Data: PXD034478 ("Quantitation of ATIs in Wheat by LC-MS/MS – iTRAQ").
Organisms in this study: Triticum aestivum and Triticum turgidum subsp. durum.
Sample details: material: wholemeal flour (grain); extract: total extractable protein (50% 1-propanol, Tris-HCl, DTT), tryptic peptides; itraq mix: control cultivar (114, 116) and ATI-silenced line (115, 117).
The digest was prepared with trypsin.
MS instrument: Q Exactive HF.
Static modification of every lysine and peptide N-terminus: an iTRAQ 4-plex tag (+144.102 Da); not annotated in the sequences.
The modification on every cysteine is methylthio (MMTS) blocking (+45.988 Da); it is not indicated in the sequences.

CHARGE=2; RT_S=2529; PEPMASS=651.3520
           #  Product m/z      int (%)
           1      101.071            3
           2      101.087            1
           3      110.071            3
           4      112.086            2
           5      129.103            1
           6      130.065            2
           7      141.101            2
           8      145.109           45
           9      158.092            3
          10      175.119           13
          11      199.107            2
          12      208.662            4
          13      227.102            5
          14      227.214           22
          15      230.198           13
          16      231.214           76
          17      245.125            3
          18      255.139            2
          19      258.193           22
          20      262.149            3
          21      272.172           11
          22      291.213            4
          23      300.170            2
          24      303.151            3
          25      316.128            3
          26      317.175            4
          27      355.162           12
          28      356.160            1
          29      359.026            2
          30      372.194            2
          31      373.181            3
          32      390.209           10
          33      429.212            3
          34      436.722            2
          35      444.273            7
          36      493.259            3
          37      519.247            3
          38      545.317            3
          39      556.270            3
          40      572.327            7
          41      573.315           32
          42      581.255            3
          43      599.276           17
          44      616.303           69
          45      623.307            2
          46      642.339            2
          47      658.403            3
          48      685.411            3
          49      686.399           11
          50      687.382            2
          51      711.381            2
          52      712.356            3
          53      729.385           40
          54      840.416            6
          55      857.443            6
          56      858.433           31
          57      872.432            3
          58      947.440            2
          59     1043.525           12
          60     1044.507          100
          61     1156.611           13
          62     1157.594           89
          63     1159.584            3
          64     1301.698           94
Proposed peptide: LWQ[Deamidated]IPEQSR
P(correct): 99%
Molecular formula: C56[13C]3H92N15[15N]O17 | Precursor mass error: -0.2 ppm | Neutral mass: 1300.689 Da | Residues the ladder does not order: none
Marked peaks:
y_8 1044.51
prec 1301.70
y_5 616.30
cleaved tag 145.11
y_6 729.39
b_3 573.32
y_7 858.43
b_1 258.19
y_5-NH3 599.28
a_1 230.20
y_1 175.12
int PEQ 355.16
b_4 686.40
y_3 390.21
b_2 444.27
y_7-H2O 840.42
int PE 227.10
int WQ[Deamidated] 316.13
y_6-NH3 712.36
a_3 545.32
y_1-NH3 158.09
y_3-NH3 373.18
int WQ[Deamidated]I 429.21
y_4 519.25
y_2 262.15
y_2-NH3 245.13
Imm-Q 101.07
a_4 658.40
y_6-H2O 711.38
Imm-R-NH3 112.09
prec-H2O 2+ 642.34
int PE-CO 199.11
y_3-H2O 372.19